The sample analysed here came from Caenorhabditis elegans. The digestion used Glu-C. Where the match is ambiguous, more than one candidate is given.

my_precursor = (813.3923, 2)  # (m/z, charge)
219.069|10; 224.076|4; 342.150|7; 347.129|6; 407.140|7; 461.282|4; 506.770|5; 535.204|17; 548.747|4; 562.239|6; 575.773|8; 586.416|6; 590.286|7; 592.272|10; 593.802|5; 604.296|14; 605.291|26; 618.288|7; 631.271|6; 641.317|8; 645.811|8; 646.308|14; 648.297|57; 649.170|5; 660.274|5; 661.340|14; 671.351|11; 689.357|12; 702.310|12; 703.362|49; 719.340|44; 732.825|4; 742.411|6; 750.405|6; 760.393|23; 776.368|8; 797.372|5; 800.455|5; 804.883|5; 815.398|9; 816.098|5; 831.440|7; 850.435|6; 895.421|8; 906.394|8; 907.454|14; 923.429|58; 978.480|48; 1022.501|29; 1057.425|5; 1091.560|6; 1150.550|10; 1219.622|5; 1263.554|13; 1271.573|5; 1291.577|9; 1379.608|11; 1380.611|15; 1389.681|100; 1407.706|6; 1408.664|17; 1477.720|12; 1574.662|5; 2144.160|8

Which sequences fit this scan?
1) NYEQIAGFVQGTVAE (99%)

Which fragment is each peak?
1389.681 b13-H2O
923.429 b8
648.297 b5
703.362 y7
978.480 y10
719.340 b6
1022.501 b9
907.454 y9
604.296 y6
702.310 b6-NH3
1150.550 b10
1291.577 b12-NH3
776.368 b7
906.394 b8-NH3
1091.560 y11
1407.706 b13
850.435 y8
631.271 b5-NH3
1219.622 y12
804.883 precursor-NH3++